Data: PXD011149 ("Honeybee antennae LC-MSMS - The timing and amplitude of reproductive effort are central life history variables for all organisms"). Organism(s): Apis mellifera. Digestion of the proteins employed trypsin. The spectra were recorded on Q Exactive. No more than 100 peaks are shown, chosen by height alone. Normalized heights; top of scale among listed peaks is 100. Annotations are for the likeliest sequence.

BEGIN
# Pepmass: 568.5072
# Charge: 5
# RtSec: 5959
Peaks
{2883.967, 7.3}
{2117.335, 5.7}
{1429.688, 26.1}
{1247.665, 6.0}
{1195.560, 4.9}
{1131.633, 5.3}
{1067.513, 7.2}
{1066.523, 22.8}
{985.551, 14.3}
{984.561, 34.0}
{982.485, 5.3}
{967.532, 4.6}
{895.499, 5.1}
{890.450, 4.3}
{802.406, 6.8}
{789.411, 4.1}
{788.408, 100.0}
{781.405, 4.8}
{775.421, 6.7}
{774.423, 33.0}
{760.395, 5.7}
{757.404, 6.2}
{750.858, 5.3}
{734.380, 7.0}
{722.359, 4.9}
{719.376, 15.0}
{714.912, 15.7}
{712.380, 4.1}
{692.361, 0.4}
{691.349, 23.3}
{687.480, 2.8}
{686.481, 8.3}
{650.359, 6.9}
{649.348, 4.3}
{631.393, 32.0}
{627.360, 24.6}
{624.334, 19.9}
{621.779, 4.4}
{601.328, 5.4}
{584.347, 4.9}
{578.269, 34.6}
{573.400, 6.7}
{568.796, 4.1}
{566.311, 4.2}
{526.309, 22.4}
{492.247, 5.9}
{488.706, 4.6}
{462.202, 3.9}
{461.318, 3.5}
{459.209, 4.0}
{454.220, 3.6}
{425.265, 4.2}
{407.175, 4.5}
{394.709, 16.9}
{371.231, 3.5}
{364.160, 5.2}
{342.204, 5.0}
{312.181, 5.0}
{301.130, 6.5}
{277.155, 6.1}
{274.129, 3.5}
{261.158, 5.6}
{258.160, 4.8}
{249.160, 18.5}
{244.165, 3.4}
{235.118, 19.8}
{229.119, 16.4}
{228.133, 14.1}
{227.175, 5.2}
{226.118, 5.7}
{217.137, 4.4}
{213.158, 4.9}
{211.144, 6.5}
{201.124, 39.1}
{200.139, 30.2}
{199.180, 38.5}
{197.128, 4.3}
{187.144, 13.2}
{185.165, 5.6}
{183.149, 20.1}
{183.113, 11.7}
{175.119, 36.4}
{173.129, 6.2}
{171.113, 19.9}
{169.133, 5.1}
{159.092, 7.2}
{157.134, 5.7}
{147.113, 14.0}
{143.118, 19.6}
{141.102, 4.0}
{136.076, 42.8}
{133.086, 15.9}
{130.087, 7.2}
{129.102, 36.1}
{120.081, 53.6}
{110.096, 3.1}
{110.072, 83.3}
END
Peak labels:
mz,ion
175.119,y1
578.269,y6
691.349,y7
788.408,y8
394.709,y8++
982.485,y10
802.406,y17++
227.175,b2
342.204,b3
781.405,b7
649.348,b6-H2O
199.180,a2
228.133,internal GAV
371.231,internal AVSL
110.072,Imm-H
789.411,y8 isotope
Assignment: LLDLDPNKVNIHGGAVSLGHPIGMSGAR
Estimated probability: 0.90
Modified residues: none; Molecular formula: C123H204N38O37S; Monoisotopic mass: 2837.4970 Da; Error: +0.9 ppm; Matched intensity: 30%; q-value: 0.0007; Protein: acetyl-CoA C-acetyltransferase (LOC726218, A0A7M7MX98); Position in protein: 351-378; Taxon: Apis mellifera